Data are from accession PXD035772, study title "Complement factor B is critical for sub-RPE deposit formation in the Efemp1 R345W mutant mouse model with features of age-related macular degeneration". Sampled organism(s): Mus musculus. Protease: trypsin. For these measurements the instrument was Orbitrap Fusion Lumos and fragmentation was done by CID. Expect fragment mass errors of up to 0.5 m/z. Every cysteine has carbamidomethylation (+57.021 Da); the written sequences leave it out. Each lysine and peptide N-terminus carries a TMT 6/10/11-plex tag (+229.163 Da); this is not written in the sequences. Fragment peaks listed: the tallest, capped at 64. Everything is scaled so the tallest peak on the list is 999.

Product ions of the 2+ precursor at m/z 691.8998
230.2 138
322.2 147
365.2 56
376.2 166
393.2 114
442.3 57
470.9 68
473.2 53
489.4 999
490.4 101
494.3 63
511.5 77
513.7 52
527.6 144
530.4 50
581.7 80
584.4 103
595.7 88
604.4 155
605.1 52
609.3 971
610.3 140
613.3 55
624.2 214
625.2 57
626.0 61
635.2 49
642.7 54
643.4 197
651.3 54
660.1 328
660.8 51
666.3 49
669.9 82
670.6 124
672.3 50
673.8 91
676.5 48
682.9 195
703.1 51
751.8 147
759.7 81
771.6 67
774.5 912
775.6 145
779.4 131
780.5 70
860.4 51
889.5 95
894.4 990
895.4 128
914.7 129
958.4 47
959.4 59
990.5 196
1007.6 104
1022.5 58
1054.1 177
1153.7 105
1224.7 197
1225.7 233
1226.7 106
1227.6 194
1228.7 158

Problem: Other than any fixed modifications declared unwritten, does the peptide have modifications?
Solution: No, none.

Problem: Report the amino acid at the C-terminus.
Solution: It is lysine (K).

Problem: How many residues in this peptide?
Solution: Length: 8 residues.

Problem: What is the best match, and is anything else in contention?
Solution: YTDGIDLK
Confidence in the match: 99%
Could also be: n/a

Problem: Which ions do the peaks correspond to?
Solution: y2 = 489.4; b6 = 894.4; b3 = 609.3; y5 = 774.5; y7 = 990.5; precursor-H2O 2+ = 682.9; y1 = 376.2; y3 = 604.4; y5 iso1 = 775.6; b3 iso1 = 610.3; b5 = 779.4; b6 iso1 = 895.4; b1 = 393.2; b7 = 1007.6; y2 iso1 = 490.4; y6 = 889.5; b5 iso1 = 780.5; b2 = 494.3; a1 = 365.2; b4 = 666.3

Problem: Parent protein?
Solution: Collagen alpha-5(VI) chain (Col6a5, A6H584), residues 531 to 538.